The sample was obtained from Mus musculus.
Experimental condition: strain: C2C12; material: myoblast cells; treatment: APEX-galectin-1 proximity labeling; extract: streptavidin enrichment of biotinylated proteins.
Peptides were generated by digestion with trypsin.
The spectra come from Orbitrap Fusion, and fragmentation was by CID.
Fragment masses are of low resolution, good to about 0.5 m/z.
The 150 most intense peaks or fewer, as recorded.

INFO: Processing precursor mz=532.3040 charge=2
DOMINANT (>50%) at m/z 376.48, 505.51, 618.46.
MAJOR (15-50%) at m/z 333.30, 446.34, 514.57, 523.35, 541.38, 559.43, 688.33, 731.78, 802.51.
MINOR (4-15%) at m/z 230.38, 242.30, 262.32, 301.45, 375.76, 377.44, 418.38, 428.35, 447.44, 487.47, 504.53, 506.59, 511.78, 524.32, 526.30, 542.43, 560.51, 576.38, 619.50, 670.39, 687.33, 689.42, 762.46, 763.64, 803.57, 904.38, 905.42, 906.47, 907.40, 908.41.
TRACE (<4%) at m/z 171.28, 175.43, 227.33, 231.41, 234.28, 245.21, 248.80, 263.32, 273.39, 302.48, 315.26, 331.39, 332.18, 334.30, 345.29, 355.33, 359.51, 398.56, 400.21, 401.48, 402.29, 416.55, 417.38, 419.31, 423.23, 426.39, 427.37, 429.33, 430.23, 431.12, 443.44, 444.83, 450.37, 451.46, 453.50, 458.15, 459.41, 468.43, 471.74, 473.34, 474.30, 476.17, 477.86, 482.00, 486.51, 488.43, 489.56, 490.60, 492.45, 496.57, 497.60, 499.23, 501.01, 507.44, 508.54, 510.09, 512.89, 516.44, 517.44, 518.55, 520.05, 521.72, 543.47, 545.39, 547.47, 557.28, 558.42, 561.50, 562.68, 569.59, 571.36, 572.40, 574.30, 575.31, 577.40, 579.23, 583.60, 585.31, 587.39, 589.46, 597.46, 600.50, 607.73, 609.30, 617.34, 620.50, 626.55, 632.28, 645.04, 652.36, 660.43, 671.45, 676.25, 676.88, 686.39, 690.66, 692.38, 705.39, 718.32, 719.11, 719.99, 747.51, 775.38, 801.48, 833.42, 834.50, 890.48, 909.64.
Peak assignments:
b2	262.32
b3	333.30
y1	376.48
y1 13C	377.44
a4	418.38
b4-H2O	428.35
b4-H2O 13C	429.33
b4	446.34
b4 13C	447.44
y2-H2O	487.47
y2	505.51
y2 13C	506.59
prec-H2O^2	523.35
b5-H2O	541.38
b5-H2O 13C	542.43
b5	559.43
b5 13C	560.51
y3	618.46
y3 13C	619.50
b6-H2O	670.39
b6-H2O 13C	671.45
b6	688.33
b6 13C	689.42
y4	731.78
y5	802.51
y5 13C	803.57
Putative peptide: TC(cam)ALLEK(tmt)
Chance of being right: 0.99
Competing matches: none
PTMs: carbamidomethylation on C2 and a TMT 6/10/11-plex tag on K7
Formula: C43[13C]4H83N10[15N]O14S
Monoisotopic mass: 1062.5946 Da
Matched intensity: 66%
Protein's organism: Mus musculus